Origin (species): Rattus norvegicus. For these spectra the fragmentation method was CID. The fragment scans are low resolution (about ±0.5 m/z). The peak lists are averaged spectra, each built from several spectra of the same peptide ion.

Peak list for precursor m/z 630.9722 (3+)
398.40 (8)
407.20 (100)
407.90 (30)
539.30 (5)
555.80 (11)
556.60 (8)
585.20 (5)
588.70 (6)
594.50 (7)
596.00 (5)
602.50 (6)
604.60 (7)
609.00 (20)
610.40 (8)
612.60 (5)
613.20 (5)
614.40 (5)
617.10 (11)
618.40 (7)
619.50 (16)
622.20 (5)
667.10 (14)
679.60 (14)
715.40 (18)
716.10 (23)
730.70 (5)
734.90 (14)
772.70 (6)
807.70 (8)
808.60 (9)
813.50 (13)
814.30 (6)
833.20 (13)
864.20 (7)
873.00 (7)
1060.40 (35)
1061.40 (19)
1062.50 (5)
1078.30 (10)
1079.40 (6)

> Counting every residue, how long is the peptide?
16 amino acid residues.

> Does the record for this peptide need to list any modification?
No, nothing to report.

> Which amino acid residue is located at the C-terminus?
That is lysine (K).

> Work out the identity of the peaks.
716.10: y(6), 813.50: y(7) +P, 407.20: y(7)²⁺, 602.50: y(10)²⁺ +KFD, 667.10: y(11)²⁺ +E, 715.40: y(12)²⁺ +P, 807.70: y(14)²⁺ +AN, 1078.30: b(9), 617.10: b(11)²⁺ +PG, 1060.40: b(9)-H2O, 1061.40: b(9)-H2O iso1, 1079.40: b(9) iso1

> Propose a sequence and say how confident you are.
EFANPEKFDPGHFLDK
ID confidence: 99%

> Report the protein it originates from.
Cytochrome P450 2C23 (Cyp2c23, P24470), residues 404 to 419.

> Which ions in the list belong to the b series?
b9 and b11.

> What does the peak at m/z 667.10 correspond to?
The signal at m/z 667.10 is annotated y(11)²⁺: the last 11 residues (EKFDPGHFLDK), charge 2+.

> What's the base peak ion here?
m/z 407.20: y(7)²⁺, the last 7 residues (PGHFLDK), charge 2+.